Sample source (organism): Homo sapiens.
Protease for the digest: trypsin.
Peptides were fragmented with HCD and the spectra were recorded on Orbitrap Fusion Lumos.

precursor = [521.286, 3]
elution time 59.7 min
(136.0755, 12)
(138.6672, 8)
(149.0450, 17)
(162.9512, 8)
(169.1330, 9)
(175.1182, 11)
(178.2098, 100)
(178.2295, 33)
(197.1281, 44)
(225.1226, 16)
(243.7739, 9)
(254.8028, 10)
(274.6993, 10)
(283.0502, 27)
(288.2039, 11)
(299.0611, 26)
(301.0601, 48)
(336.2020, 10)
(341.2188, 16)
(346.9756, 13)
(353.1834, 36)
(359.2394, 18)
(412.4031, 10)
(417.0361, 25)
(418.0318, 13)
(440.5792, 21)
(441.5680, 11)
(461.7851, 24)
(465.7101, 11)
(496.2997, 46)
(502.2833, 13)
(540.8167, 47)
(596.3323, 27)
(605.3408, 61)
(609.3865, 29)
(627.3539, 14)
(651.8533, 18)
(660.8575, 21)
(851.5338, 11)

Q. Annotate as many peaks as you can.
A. y1+ = 175.12, y2+ = 288.20, y3+ = 359.24, y4+ = 496.30, y5+ = 609.39, y6+ = 851.53, y7++ = 461.79, y9++ = 540.82, y10++ = 605.34, b2+ = 225.12, b3+ = 353.18, y10-H2O++ = 596.33, y11-NH3++ = 660.86, a2+ = 197.13

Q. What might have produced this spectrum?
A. (-17.03)-QLQESAAK(+114.04)LHALR
Confidence: almost certain
Runners-up: none

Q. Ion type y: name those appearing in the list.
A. y1, y2, y3, y4, y5, y6, y7, y9 and y10.

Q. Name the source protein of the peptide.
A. HAUS augmin-like complex subunit 7 (HAUS7, Q99871), residues 221 to 233.